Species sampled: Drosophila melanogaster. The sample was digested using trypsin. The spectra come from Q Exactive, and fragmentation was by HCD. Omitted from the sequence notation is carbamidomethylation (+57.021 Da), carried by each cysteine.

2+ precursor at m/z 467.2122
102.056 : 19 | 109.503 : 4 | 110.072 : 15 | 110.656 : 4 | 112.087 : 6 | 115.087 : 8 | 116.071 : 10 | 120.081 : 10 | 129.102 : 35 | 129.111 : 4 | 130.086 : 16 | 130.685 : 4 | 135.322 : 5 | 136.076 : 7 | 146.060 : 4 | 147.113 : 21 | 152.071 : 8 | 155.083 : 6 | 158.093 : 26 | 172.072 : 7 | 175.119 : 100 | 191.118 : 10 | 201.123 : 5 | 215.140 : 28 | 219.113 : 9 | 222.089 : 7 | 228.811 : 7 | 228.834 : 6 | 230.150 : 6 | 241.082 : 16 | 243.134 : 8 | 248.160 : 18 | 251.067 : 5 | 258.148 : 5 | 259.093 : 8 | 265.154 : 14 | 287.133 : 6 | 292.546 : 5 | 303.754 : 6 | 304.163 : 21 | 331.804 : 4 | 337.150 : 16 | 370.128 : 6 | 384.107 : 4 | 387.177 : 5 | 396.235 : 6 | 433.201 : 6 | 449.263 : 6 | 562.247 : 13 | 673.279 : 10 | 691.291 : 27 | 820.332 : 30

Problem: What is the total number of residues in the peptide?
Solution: 7 residues.

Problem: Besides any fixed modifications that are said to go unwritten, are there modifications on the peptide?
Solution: No, none.

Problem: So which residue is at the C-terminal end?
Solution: It is arginine (R).

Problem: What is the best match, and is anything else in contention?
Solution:
  IEEEEER - secure, 98%

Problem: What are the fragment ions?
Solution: 175.119 [y1+]; 304.163 [y2+]; 433.201 [y3+]; 562.247 [y4+]; 691.291 [y5+]; 820.332 [y6+]; 243.134 [b2+]; 158.093 [y1-NH3+]; 287.133 [y2-NH3+]; 673.279 [y5-H2O+]; 215.140 [a2+]; 241.082 [int. EE-H2O]; 259.093 [int. EE]; 102.056 [immonium E]; 112.087 [immonium R-NH3]